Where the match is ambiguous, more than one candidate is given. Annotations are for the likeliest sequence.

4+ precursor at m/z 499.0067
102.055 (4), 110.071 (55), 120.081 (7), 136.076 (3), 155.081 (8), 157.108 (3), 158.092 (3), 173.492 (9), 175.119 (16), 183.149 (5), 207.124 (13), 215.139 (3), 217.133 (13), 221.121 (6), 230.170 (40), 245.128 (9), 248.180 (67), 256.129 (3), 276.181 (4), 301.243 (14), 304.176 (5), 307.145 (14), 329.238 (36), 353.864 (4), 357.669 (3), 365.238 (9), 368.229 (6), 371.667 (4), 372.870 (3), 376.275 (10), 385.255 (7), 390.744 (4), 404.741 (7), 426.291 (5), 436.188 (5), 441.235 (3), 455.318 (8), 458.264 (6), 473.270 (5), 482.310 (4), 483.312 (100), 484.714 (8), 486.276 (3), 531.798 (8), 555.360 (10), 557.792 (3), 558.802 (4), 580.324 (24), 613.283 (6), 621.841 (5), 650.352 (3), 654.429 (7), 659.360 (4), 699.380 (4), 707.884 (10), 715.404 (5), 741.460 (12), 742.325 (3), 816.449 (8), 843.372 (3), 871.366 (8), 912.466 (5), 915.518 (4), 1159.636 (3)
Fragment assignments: 175.119 is y1, 385.255 is y3, 555.360 is y5, 654.429 is y6, 741.460 is y7, 304.176 is b2, 441.235 is b3, 221.121 is b3++, 613.283 is b5, 307.145 is b5++, 742.325 is b6, 371.667 is b6++, 871.366 is b7, 436.188 is b7++, 484.714 is b8++, 157.108 is y1-H2O, 158.092 is y1-NH3, 368.229 is y3-NH3, 276.181 is a2, 843.372 is a7, 102.055 is immonium E, 110.071 is immonium H, 120.081 is immonium F
Assignment: RFHGDEEPFHSVGLPIR - 99%
PTMs: none
Elemental formula: C90H133N27O25
Theoretical neutral mass: 1991.9966 Da
Matched intensity: 29%
Backbone bonds with an ion: 11 of 16
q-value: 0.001
Residues the ladder does not order: R1-F2, G4-D5, F9-H10, G13-L14, P15-I16

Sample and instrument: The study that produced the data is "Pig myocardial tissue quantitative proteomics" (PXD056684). Organism of origin: Sus scrofa domesticus. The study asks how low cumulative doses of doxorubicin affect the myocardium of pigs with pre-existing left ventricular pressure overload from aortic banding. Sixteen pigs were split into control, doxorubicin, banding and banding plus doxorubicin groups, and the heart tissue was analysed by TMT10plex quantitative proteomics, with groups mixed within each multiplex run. The sample: strain: Large White; material: myocardial tissue. Digestion was done with trypsin. The mass spectrometer used was Orbitrap Fusion, with HCD as the fragmentation method.